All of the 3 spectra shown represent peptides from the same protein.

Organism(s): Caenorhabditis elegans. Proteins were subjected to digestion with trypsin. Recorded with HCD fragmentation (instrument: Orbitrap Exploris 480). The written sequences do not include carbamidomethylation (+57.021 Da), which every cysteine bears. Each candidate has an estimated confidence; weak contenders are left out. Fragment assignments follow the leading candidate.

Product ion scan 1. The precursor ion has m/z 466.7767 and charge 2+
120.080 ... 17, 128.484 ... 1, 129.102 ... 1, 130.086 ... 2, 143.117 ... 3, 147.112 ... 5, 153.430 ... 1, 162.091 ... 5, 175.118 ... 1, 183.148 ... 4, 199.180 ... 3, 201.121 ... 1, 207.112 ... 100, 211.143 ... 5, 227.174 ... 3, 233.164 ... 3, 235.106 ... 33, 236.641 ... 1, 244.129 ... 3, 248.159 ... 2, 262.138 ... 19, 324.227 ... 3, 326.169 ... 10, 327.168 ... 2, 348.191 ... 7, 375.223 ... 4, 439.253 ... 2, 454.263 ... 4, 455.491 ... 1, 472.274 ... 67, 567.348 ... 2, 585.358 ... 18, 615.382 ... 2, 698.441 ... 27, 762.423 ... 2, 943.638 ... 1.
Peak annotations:
- F immonium, 120.08
- y1-H2O, 129.10
- y1-NH3, 130.09
- y1, 147.11
- internal-LP-CO, 183.15
- internal-LL-CO, 199.18
- a2, 207.11
- internal-LP, 211.14
- internal-LL, 227.17
- b2, 235.11
- y4++, 236.64
- y2-H2O, 244.13
- y2, 262.14
- internal-LLP, 324.23
- internal-PID, 326.17
- b3, 348.19
- y3, 375.22
- internal-LPID, 439.25
- y4-H2O, 454.26
- y4, 472.27
- y5-H2O, 567.35
- y5, 585.36
- y6, 698.44
Peptide: SFLLPIDK (99%)

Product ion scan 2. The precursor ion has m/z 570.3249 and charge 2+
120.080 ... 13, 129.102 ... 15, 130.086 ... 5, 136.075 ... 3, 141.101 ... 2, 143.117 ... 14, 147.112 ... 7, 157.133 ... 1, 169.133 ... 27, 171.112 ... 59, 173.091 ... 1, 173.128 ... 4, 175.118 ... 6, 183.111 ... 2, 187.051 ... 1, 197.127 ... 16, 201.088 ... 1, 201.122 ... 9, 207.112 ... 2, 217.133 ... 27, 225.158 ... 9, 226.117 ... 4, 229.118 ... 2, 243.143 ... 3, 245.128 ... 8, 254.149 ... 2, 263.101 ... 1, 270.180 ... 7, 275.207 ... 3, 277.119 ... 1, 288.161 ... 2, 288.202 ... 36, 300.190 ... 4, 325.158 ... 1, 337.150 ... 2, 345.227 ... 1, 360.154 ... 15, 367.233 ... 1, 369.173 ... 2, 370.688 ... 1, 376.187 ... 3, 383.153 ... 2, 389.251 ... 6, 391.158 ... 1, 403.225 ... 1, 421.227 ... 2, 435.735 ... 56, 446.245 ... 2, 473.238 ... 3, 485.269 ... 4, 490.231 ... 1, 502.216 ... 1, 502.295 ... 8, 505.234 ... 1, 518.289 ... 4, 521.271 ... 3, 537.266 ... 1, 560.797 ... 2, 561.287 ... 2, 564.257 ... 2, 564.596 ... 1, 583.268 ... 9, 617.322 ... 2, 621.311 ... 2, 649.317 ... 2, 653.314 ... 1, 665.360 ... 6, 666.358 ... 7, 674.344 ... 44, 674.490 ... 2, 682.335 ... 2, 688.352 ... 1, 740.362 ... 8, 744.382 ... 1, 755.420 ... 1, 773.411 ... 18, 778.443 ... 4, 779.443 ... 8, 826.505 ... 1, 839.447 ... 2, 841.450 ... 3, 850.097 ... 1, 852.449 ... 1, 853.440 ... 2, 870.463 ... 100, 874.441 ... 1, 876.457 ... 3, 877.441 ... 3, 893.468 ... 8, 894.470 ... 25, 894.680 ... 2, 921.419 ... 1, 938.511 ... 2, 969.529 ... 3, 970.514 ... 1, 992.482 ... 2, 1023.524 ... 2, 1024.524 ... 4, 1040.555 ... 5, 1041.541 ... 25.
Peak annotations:
- a2, 143.12
- internal-VP-CO, 169.13
- b2, 171.11
- y1, 175.12
- internal-VP, 197.13
- internal-DL-CO, 201.12
- internal-DL, 229.12
- internal-PVG, 254.15
- b3, 270.18
- y2, 288.20
- b4, 367.23
- internal-PVGD, 369.17
- y3, 403.23
- y8++, 435.74
- y9++, 485.27
- y4, 502.30
- internal-PVGDVD, 583.27
- y5, 617.32
- y6, 674.34
- y7, 773.41
- b9, 852.45
- y8-NH3, 853.44
- y8, 870.46
- y9, 969.53
Peptide: VAVPVGDVDLR (99%)

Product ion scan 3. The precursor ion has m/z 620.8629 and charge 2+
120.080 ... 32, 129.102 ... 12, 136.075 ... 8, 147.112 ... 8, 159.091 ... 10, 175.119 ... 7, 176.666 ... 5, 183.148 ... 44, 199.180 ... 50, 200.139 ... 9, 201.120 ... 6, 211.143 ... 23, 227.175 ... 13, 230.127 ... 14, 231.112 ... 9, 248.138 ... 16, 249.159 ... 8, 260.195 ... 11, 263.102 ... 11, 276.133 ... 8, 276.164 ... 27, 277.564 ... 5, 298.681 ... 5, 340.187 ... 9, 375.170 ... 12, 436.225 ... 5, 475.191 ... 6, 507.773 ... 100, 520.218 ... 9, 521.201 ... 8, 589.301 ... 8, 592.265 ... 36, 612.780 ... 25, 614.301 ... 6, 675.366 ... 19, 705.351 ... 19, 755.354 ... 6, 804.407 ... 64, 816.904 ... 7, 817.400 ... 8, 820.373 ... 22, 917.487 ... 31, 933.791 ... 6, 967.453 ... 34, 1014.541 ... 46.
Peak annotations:
- y1-H2O, 129.10
- y1, 147.11
- internal-IP-CO, 183.15
- a2, 199.18
- internal-IP, 211.14
- b2, 227.18
- y2, 260.20
- internal-PLE, 340.19
- y9++, 507.77
- y6, 675.37
- y7, 804.41
- y8, 917.49
- y9, 1014.54
Peptide: LIPLEGQTELK (99%)

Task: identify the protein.
VWFA domain-containing protein (CELE_R07E4.5, Q21816).

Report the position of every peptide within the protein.
SFLLPIDK (221-228), VAVPVGDVDLR (521-531), LIPLEGQTELK (575-585).

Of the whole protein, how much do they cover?
The peptides cover 30 of the 817 residues, i.e. 4%.